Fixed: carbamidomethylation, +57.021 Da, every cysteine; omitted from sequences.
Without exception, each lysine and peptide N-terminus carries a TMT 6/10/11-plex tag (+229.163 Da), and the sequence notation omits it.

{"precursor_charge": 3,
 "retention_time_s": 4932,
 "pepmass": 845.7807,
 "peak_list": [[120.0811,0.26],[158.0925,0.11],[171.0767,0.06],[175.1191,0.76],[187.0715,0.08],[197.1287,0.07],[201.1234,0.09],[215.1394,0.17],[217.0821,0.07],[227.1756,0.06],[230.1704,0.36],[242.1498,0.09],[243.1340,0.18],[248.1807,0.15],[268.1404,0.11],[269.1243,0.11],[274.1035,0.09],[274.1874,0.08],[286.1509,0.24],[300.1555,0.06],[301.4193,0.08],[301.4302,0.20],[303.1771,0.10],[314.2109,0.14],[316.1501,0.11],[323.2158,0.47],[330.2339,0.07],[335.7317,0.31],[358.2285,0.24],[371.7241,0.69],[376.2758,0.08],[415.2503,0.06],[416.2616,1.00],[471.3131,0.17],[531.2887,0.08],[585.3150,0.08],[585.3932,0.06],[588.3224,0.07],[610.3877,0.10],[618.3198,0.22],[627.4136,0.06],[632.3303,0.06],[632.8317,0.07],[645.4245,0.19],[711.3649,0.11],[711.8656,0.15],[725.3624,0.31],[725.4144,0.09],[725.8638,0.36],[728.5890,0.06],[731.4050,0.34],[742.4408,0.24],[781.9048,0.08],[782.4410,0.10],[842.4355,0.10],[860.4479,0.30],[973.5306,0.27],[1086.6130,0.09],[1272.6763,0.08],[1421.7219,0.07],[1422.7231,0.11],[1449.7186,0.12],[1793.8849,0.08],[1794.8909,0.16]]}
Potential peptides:
#1 QLRDGFTSEGEILEISDIQR - 0.99
Monoisotopic mass: 2534.3179 Da; Precursor error: +0.9 ppm; Intensity explained: 78%; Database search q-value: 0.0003; Organism: Mus musculus; Measured neutral mass: 2534.320 Da; Order taken from the database: G5-E9, G10-E11
Interpreted peaks:
ion	m/z
imm F	120.08
y1-NH3	158.09
y1	175.12
int EG	187.07
int IS	201.12
int EI-CO	215.14
int SE	217.08
int IL	227.18
tag ion	230.17
int IQ	242.15
int EI	243.13
int SEG	274.10
y2-NH3	286.15
int GEI	300.16
y2	303.18
b3++	314.21
int ISD	316.15
a1	330.23
b1	358.23
b4++	371.72
y3	416.26
b2	471.31
y4	531.29
b3-NH3	610.39
y5	618.32
b3	627.41
b9++	632.33
b9++ M+1	632.83
b11++	725.36
b4-NH3	725.41
b11++ M+1	725.86
y6	731.41
b4	742.44
b12++	781.90
b5-NH3	782.44
y7-H2O	842.44
y7	860.45
y8	973.53
y9	1086.61
y11	1272.68
a11	1421.72
a11 M+1	1422.72
b11	1449.72
y16	1793.88
y16 M+1	1794.89

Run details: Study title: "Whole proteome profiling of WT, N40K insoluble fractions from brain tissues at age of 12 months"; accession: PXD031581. Sample from Mus musculus. The sample: run type: fraction series; material: hippocampus; time: 12 months of age; extract: RIPA-insoluble fraction (8 M urea, 2% SDS); tmt mix: wild type and N40K transgenic; fraction: 32. The protease used was trypsin. The measurements used Q Exactive HF as the mass spectrometer and HCD for fragmentation.